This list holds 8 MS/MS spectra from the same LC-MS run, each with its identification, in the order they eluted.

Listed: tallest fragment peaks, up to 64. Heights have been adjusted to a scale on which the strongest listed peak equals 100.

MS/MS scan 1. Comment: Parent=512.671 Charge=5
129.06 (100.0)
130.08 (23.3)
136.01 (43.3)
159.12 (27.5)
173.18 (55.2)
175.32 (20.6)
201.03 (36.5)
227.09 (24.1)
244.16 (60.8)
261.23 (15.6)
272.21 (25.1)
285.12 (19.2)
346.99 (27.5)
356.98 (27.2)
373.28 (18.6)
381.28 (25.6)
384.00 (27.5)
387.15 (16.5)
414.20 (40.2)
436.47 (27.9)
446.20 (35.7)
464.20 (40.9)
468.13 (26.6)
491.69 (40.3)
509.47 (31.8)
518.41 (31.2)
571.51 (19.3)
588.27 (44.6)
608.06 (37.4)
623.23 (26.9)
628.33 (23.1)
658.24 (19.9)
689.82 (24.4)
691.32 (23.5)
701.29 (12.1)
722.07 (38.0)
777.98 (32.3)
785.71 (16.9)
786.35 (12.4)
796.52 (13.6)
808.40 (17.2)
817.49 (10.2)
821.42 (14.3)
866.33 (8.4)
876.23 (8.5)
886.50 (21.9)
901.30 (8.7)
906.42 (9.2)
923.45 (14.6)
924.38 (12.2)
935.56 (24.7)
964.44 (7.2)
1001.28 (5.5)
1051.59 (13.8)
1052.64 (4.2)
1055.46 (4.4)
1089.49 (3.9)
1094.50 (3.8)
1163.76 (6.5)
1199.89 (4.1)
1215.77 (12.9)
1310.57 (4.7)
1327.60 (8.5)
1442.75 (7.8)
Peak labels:
  244.16 y2 +PK
  381.28 y3 +H
  808.40 y6 +WIQ
  923.45 y7 +D
  1051.59 y8 +K
  1327.60 y10 +IY
  1442.75 y11 +D
  722.07 y11^2
  786.35 y12^2 +Q
  935.56 y15^2 +VSL
  464.20 b4
  129.06 y1-H2O
  227.09 y2-NH3
  906.42 y7-NH3
  1310.57 y10-NH3
  446.20 b4-H2O
  608.06 y9^2 or b11-H2O^2
  876.23 b8 or b15^2
  136.01 imm. Y
  159.12 imm. W
  1052.64 y8+i
Call: KFSTPEVSLQDIYKDWIQHPK (very strong, 99%)
Matched intensity: 39% | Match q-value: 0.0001

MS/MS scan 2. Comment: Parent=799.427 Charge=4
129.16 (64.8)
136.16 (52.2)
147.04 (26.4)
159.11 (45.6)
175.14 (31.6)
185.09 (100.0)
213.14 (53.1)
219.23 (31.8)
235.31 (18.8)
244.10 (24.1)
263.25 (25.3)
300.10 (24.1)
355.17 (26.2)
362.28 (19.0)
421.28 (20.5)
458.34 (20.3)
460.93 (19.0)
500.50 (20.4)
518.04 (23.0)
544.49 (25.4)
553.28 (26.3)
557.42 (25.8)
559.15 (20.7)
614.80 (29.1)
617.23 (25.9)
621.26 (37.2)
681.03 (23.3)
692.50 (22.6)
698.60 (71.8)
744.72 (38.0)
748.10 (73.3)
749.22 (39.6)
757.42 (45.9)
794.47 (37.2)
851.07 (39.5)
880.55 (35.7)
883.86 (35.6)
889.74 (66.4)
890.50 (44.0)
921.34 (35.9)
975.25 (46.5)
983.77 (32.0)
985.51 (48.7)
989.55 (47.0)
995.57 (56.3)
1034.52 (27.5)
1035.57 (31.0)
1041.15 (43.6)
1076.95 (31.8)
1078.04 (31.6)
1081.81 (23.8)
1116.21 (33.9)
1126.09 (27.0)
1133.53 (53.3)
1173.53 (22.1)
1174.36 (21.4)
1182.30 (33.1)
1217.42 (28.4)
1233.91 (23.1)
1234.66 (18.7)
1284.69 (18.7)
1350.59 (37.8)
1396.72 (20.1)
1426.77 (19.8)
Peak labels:
  175.14 y1 +R
  757.42 y6
  460.93 y7^2 +Y
  1034.52 y8 +N
  518.04 y8^2
  1133.53 y9 +V
  698.60 y11^2 +YV
  748.10 y12^2 +V
  1217.42 y21^2
  213.14 b2 +LV
  1173.53 b11
  794.47 b15^2
  851.07 b16^2 +L
  185.09 a2
  136.16 imm. Y
  159.11 imm. W
Call: LVEGILHAPENGWGNLVYVVNYPKDNKR (very strong, 99%)
Matched intensity: 33% | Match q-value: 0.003

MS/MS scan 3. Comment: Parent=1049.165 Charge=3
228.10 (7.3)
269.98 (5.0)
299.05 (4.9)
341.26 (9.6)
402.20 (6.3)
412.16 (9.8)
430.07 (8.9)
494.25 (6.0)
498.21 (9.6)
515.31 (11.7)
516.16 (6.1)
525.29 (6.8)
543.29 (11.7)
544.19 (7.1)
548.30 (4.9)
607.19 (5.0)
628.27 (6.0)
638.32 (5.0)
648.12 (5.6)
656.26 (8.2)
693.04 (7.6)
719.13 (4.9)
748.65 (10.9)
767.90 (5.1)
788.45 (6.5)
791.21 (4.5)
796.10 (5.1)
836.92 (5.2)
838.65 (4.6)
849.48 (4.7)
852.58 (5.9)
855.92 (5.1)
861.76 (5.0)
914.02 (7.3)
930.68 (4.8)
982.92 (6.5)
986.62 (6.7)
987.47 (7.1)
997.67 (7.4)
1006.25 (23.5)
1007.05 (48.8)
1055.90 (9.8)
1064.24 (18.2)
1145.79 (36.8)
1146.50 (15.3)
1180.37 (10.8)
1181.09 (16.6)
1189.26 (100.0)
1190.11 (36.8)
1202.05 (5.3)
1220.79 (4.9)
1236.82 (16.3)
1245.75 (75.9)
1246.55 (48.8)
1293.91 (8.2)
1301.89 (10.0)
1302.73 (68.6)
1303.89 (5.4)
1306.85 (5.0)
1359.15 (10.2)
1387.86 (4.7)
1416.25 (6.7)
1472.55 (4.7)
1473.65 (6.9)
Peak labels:
  494.25 y3 +RYR
  1006.25 y16^2
  1064.24 y17^2 +D
  1145.79 y18^2 +Y
  1189.26 y19^2 +S
  1245.75 y20^2 +L
  1301.89 y21^2 +L
  430.07 b5
  543.29 b6 +L
  656.26 b7 +L
  412.16 b5-H2O
  525.29 b6-H2O
  638.32 b7-H2O
  515.31 a6
  628.27 a7
  1146.50 b21-NH3^2 or b21-H2O^2
  1180.37 y19-H2O^2 or y19-NH3^2
  1236.82 y20-H2O^2 or y20-NH3^2
Call: LSDGGLLLSYDGNSYTTYMKEEVDRYR (strong, 90%)
Matched intensity: 44% | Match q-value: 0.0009 | Organism: Xenopus laevis

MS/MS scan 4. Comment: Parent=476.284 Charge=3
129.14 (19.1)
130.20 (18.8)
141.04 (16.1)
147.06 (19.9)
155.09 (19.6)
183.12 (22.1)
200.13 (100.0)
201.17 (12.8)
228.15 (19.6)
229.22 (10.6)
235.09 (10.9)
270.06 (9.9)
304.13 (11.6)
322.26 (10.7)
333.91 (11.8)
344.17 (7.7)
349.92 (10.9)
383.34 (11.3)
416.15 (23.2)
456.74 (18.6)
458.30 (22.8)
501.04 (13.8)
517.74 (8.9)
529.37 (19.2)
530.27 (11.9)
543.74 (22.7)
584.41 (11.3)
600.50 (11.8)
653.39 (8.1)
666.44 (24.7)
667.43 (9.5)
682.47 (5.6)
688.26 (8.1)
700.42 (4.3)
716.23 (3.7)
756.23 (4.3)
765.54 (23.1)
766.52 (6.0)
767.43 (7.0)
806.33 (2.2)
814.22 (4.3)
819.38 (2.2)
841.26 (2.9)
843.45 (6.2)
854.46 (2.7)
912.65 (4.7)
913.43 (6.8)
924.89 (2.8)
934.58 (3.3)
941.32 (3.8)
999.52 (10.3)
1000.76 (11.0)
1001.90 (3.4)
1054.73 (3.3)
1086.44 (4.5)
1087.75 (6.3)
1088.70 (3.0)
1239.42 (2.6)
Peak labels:
  147.06 y1 +K
  416.15 y4 +GVL
  529.37 y5 +L
  666.44 y6 +H
  333.91 y6^2
  765.54 y7 +V
  383.34 y7^2
  912.65 y8 +F
  456.74 y8^2
  999.52 y9 +S
  543.74 y10^2 +S
  600.50 y11^2 +L
  228.15 b2 +NI
  584.41 b11^2
  129.14 y1-H2O
  200.13 a2
  667.43 y6+i
  766.52 y7+i
Call: NILSSFVHLGVLK (very strong, 99%)
Matched intensity: 53% | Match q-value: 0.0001

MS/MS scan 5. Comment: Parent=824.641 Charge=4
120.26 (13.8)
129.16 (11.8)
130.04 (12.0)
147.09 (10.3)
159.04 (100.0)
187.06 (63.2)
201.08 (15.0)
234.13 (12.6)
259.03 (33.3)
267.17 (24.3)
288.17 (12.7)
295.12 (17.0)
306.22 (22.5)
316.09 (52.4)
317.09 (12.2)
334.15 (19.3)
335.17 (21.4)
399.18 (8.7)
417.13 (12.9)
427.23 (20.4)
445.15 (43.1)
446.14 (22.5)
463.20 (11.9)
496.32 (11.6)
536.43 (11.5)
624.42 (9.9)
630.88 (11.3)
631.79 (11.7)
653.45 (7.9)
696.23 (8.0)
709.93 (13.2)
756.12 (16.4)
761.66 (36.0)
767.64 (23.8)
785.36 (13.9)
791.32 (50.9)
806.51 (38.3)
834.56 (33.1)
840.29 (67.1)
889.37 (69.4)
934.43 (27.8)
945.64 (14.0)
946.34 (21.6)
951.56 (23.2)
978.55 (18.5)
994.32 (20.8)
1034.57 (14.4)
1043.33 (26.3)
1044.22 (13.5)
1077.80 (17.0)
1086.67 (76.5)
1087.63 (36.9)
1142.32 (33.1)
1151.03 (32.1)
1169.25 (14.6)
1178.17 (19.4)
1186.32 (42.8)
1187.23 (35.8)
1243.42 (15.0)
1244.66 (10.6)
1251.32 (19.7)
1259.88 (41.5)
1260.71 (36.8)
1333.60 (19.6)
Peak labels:
  147.09 y1 +K
  234.13 y2 +S
  335.17 y3 +T
  463.20 y4 +Q
  934.43 y8
  536.43 y9^2 +H
  1243.42 y11 +AT
  978.55 y17^2
  1043.33 y18^2 +E
  1086.67 y19^2 +S
  1151.03 y20^2 +Q
  767.64 y20^3
  1186.32 y21^2 +A
  791.32 y21^3
  1259.88 y22^2 +F
  1333.60 y23^2 +F
  889.37 y23^3
  994.32 y25^3 +EW
  187.06 b2 +DA
  316.09 b3 +E
  445.15 b4 +E
  129.16 y1-H2O
  130.04 y1-NH3
  427.23 b4-H2O
  288.17 a3
  417.13 a4 or y7^2
  840.29 y22^3 or b14-H2O^2
  120.26 imm. F
  159.04 imm. W
Call: DAEEWFFAQSEELNKEVATHTEQIQTSK (very strong, 99%)
Matched intensity: 57% | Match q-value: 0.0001

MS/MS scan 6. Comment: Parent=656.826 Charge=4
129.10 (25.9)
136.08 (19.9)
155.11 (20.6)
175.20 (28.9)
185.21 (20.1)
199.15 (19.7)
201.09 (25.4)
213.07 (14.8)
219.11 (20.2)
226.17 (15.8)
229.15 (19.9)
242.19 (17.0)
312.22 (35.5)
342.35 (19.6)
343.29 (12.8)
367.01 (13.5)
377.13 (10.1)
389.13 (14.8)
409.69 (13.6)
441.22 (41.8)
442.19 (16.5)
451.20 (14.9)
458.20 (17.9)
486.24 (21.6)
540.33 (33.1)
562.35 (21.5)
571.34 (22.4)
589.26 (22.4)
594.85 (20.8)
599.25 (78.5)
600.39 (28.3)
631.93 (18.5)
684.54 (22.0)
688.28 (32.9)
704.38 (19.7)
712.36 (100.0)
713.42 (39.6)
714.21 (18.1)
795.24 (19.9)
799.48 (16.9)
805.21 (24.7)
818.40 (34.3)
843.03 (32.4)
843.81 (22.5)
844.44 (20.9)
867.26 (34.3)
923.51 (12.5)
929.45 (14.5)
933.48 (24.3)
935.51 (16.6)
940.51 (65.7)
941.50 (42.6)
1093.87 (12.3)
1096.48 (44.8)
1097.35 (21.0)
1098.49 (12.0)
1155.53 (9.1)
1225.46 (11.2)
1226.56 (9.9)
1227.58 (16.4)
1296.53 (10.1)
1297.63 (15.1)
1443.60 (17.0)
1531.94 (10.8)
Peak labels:
  175.20 y1 +R
  312.22 y2 +H
  441.22 y3 +E
  540.33 y4 +V
  818.40 y6 +MF
  409.69 y6^2
  933.48 y7 +D
  1096.48 y8 +Y
  1225.46 y9 +E
  1296.53 y10 +A
  1443.60 y11 +F
  843.03 y14^2 +PGS
  562.35 y14^3
  486.24 b4
  599.25 b5 +L
  712.36 b6 +L
  940.51 b8 +LD
  923.51 b8-NH3
  571.34 a5
  136.08 imm. Y
  442.19 y3+i
  600.39 b5+i
  713.42 b6+i
  941.50 b8+i
  1097.35 y8+i
  1226.56 y9+i
Call: ERISLLLDPGSFAEYDMFVEHR (very strong, 99%)
Matched intensity: 54% | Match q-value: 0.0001

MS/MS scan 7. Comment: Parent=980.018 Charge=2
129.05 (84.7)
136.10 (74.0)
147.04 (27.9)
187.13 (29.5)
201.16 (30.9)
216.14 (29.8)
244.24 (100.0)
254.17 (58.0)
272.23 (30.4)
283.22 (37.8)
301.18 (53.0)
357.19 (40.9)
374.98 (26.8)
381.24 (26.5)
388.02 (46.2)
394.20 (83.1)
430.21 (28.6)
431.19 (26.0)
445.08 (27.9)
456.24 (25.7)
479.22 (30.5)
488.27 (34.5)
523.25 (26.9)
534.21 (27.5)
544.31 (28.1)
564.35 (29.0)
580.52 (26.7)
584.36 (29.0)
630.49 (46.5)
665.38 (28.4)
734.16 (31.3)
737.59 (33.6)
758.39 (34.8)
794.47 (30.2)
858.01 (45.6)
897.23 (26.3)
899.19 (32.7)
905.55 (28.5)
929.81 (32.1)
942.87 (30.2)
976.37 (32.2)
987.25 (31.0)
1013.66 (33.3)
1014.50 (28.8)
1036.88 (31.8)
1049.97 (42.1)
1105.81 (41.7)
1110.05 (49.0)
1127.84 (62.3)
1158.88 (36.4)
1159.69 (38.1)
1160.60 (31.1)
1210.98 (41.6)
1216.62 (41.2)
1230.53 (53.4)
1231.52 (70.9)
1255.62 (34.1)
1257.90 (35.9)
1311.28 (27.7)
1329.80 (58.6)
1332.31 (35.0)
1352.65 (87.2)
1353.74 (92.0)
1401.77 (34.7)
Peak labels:
  147.04 y1 +K
  357.19 y3 +LP
  456.24 y4 +V
  737.59 y7 +PLA
  794.47 y8 +G
  1159.69 y11 +CDF
  580.52 y11^2
  1230.53 y12 +A
  1329.80 y13 +V
  665.38 y13^2
  272.23 b3 +ASL
  630.49 b7
  254.17 b3-H2O
  430.21 a5
  244.24 y2 or a3
  1160.60 y11+i
Call: ASLGETAVACDFGPLAVLPK (very strong, 99%)
Matched intensity: 25% | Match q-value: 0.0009

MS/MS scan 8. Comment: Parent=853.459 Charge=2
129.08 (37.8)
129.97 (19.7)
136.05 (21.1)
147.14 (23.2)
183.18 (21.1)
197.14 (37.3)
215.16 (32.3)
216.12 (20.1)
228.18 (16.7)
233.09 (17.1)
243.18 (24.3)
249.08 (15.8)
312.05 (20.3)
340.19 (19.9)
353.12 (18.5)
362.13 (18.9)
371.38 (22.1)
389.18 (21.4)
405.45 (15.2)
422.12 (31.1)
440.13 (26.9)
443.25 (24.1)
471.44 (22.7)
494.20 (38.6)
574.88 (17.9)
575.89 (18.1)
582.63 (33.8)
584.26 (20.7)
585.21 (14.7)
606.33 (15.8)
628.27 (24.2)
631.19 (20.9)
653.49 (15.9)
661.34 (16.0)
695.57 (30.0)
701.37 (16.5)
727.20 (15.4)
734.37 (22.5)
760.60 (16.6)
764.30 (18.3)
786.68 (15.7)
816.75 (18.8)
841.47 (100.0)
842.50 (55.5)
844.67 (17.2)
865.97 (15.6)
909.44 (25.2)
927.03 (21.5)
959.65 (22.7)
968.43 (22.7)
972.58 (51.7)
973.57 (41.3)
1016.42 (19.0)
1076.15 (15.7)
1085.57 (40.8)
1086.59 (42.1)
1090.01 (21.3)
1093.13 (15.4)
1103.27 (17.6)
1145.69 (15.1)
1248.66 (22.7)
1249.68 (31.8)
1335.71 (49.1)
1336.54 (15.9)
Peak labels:
  147.14 y1 +K
  389.18 y3 +EL
  841.47 y7
  972.58 y8 +M
  1085.57 y9 +L
  1248.66 y10 +Y
  1335.71 y11 +S
  734.37 b6
  129.08 y1-H2O
  353.12 b3-H2O
  440.13 b4-H2O
  215.16 a2
  243.18 b2 or y2-NH3
  844.67 p-H2O^2
  136.05 imm. Y
  842.50 y7+i
  1336.54 y11+i
Call: ELQSYLMPLEIELK (very strong, 99%)
Matched intensity: 36% | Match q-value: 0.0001

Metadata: This sample is of Xenopus laevis origin. Experimental condition: material: egg extract; extract: biotinylated H3.3 N-terminal tail peptide pull-down, streptavidin beads. Cleavage enzyme: trypsin. Fragmentation was carried out by HCD, with Orbitrap Fusion as the instrument. Low-resolution MS/MS; allow 0.5 m/z on fragment masses.